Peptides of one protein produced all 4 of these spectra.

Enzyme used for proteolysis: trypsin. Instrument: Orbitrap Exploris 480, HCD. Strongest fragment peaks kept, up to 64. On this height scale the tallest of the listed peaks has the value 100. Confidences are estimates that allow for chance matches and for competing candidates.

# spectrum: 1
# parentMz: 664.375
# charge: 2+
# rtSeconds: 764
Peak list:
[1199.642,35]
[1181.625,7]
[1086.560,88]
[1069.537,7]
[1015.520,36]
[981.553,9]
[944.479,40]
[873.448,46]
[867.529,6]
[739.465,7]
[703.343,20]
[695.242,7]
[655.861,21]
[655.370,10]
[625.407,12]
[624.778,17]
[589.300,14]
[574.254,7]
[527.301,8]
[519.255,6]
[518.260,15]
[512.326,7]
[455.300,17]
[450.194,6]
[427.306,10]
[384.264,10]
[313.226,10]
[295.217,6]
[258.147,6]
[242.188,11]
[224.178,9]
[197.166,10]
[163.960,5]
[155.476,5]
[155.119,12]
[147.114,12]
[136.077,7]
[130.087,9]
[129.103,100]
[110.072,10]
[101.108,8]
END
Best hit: KLAAAGLNAGNAEK - 99%
Assigned peaks: 129.103 (y1-H2O), 1086.560 (y12), 873.448 (y9), 944.479 (y10), 1015.520 (y11), 1199.642 (y13), 655.861 (precursor-NH3++), 703.343 (y7), 455.300 (b5), 518.260 (y5), 589.300 (y6), 147.114 (y1), 625.407 (b7), 242.188 (b2), 655.370 (precursor-H2O++), 384.264 (b4), 313.226 (b3), 427.306 (a5), 130.087 (y1-NH3), 224.178 (b2-H2O), 981.553 (b11), 101.108 (a1), 1181.625 (b13), 1069.537 (y12-NH3), 512.326 (b6), 295.217 (b3-H2O), 258.147 (y2-H2O)

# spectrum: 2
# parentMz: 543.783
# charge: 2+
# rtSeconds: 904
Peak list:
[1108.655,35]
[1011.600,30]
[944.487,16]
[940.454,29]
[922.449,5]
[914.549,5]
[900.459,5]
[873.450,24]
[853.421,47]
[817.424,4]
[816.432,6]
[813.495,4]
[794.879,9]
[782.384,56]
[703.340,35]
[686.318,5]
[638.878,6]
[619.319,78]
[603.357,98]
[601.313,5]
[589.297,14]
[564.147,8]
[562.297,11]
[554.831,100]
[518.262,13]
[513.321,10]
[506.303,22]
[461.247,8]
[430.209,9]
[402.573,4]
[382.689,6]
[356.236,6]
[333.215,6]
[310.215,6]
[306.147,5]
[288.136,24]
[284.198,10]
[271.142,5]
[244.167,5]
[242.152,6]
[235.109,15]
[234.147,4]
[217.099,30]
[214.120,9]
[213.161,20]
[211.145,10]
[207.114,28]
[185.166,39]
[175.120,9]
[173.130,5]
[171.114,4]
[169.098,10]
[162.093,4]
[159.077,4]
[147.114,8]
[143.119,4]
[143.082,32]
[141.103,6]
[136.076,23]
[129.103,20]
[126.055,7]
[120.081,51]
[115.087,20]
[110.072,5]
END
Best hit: AAAGLNAGNAEK - 99%
Assigned peaks: 703.340 (y7), 143.082 (b2), 940.454 (b11), 873.450 (y9), 129.103 (y1-H2O), 115.087 (a2), 944.487 (y10), 589.297 (y6), 518.262 (y5), 214.120 (b3), 147.114 (y1), 816.432 (y8), 271.142 (b4), 686.318 (y7-NH3), 922.449 (b11-H2O)

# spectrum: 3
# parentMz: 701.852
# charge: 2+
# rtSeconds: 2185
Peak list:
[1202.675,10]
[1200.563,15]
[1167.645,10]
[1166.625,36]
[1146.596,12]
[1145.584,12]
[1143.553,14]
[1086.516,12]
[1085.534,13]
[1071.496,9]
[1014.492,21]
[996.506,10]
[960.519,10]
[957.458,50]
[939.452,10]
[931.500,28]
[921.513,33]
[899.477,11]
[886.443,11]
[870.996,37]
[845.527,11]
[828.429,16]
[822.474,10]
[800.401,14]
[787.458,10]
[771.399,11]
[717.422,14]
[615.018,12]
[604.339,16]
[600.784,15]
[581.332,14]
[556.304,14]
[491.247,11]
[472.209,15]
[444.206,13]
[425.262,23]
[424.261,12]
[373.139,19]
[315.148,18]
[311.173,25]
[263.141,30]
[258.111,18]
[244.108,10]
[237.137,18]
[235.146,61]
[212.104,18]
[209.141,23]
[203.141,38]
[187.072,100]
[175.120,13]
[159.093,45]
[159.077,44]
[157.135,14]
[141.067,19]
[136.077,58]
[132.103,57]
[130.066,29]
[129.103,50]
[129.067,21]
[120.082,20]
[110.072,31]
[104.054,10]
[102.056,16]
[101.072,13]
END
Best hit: GEADVDKLEWGAL - 99%
Assigned peaks: 187.072 (b2), 132.103 (y1), 957.458 (b9), 159.093 (imm(W)), 159.077 (a2), 203.141 (y2), 931.500 (y8), 373.139 (b4), 258.111 (b3), 315.148 (WGA internal), 102.056 (imm(E)), 1200.563 (b11), 472.209 (b5), 600.784 (b11++), 1143.553 (b10), 1146.596 (y10 isotope), 1145.584 (y10), 939.452 (b9-H2O)

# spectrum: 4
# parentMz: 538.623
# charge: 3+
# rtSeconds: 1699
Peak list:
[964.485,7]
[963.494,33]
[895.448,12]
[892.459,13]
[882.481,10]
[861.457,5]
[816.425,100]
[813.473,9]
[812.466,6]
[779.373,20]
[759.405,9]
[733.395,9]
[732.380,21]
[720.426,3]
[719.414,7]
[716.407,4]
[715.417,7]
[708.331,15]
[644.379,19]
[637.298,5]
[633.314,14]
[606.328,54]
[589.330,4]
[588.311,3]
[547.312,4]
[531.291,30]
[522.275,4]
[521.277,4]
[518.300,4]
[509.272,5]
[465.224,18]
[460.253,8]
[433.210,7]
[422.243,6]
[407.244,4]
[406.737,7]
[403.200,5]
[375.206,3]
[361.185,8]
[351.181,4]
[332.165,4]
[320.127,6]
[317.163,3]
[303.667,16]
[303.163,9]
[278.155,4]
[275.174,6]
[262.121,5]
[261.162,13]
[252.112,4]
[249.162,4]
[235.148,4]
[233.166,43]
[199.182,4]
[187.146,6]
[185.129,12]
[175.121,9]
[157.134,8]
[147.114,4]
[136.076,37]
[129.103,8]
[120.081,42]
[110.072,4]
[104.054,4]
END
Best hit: NVHNPAVYLPSFAGK - 99%
Assigned peaks: 606.328 (y6), 120.081 (imm(F)), 136.076 (imm(Y)), 732.380 (b7), 465.224 (b4), 303.667 (y6++), 633.314 (b6), 895.448 (b8), 882.481 (y8), 129.103 (y1-H2O), 719.414 (y7), 275.174 (y3), 422.243 (y4), 403.200 (PSFA internal), 509.272 (y5), 351.181 (b3), 147.114 (y1), 332.165 (PSF internal), 110.072 (imm(H)), 588.311 (y6-H2O), 317.163 (b6++)

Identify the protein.
4Fe-4S dicluster domain-containing protein (C3Y92_00575, A0A4V0YQC4, Solidesulfovibrio carbinolicus).

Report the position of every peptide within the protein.
GEADVDKLEWGAL (40-52), NVHNPAVYLPSFAGK (53-67), KLAAAGLNAGNAEK (114-127), AAAGLNAGNAEK (116-127).

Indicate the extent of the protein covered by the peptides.
42 of 323 residues (13%).